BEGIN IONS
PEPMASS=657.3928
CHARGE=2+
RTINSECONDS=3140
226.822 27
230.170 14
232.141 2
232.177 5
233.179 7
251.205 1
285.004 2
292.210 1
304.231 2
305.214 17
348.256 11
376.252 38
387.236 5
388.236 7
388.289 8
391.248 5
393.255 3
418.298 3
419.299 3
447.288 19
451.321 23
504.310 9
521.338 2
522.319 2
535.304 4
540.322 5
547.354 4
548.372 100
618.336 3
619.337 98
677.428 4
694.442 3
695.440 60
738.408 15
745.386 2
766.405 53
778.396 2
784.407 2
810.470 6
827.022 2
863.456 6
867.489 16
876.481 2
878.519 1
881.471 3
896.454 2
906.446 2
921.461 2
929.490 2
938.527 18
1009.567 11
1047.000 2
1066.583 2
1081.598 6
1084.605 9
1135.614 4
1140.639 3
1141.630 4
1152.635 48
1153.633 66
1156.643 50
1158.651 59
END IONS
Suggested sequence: (+304.21)-AAGDFPK(+304.21) - good, 90%
PTMs: a TMTpro tag on the N-terminus and a TMTpro tag on K7 | Monoisotopic mass: 1312.7636 Da | Precursor mass error: +5.6 ppm | Backbone bonds with an ion: 6 of 6 | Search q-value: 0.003 | From protein: Probable O-linked GlcNAc transferase (Bd3840, Q6MGT2) | Position in protein: 336-342 | Observed mass: 1312.771 Da
Labelled peaks: cleaved tag at 305.214 | a1 at 348.256 | b1 at 376.252 | b2 at 447.288 | y1 at 451.321 | b3 at 504.310 | y2 at 548.372 | b4 at 619.337 | y3-H2O at 677.428 | y3 at 695.440 | a5 at 738.408 | b5 at 766.405 | y4 at 810.470 | b6 at 863.456 | y5 at 867.489 | y6 at 938.527

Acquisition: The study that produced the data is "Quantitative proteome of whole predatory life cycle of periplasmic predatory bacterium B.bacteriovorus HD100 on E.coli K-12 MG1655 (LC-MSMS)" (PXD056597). The sample under study is from Bdellovibrio bacteriovorus HD100. The sample: strain: HD100 and K-12 MG1655; material: cell pellet; genotype: wild type; medium: Ca/HEPES buffer. The peptides result from digestion with trypsin. Spectra were acquired on Orbitrap Fusion Lumos.